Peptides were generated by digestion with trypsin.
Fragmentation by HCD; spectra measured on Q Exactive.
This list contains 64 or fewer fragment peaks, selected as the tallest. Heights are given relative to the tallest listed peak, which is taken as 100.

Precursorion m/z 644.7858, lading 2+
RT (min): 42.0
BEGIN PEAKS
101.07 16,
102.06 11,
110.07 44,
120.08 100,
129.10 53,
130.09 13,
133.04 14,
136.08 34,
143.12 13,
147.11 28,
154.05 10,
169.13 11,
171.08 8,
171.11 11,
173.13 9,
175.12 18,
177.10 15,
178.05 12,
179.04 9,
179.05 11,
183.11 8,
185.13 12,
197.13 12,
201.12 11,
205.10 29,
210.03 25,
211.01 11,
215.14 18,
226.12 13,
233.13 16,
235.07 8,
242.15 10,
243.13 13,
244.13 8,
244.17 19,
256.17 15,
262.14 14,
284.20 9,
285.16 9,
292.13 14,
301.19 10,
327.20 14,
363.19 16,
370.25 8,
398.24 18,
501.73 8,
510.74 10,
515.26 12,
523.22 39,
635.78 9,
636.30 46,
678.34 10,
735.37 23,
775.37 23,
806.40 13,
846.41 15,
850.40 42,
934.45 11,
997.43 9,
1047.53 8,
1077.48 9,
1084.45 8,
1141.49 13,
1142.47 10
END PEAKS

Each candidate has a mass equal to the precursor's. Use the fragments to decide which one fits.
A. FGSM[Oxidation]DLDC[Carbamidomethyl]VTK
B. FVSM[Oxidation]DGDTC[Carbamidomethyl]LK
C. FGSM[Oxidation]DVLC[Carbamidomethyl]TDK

C fits best.

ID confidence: 0.99
Explained peaks: 120.08 is imm(F) | 129.10 is y1-H2O | 130.09 is y1-NH3 | 133.04 is imm(C(cam)) | 147.11 is y1 | 177.10 is a2 | 205.10 is b2 | 244.13 is y2-H2O | 262.14 is y2 | 292.13 is b3 | 363.19 is y3 | 523.22 is y4 | 635.78 is parent-H2O++ | 636.30 is y5 | 735.37 is y6 | 850.40 is y7 | 997.43 is y8 | 1084.45 is y9 | 1141.49 is y10